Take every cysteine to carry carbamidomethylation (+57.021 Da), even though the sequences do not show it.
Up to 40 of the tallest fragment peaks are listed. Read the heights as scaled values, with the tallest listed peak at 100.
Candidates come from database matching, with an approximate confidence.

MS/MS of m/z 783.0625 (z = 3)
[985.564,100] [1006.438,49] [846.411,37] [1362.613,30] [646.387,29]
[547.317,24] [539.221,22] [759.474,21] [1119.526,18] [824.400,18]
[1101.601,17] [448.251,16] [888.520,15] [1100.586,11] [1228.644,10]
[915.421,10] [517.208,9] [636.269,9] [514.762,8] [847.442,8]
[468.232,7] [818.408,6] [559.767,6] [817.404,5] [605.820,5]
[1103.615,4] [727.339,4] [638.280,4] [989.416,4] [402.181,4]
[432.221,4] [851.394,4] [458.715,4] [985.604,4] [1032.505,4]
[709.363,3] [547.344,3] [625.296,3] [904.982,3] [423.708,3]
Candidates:
* DGTHQPPICIQDPEIVVSVSR (prob. 99%)
Modified residues: only the fixed ones | Monoisotopic mass: 2346.1638 Da | Intensity explained: 80% | Cleavages seen: 12 of 20 | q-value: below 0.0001 | Protein: Carboxylic ester hydrolase (ces3, A0A8C9ZGY3) | Residues: 83-103 | Precursor neutral mass: 2346.166 Da | Order not fixed by the main ion series: D1-Q5, P7-I8, S18-R21
What each peak is: int(CIQ) (402.181), b8++ (423.708), y4+ (448.251), int(CIQD) (517.208), b5+ (539.221), y5+ (547.317), y11-H2O++ (605.820), b6+ (636.269), y6+ (646.387), int(PICIQD) (727.339), y7+ (759.474), b8+ (846.411), y15-H2O++ (847.442), b15++ (851.394), y8+ (888.520), y16++ (904.982), y9+ (985.564), b9-NH3+ (989.416), b9+ (1006.438), y10+ (1100.586), b10+ (1119.526), y11+ (1228.644), b12+ (1362.613)

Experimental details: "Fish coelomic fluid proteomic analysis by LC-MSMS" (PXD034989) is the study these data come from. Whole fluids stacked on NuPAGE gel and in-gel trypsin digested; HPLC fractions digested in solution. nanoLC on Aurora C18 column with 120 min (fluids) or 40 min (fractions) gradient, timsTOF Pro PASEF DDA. The proteins underwent trypsin digestion. MS instrument: timsTOF Pro.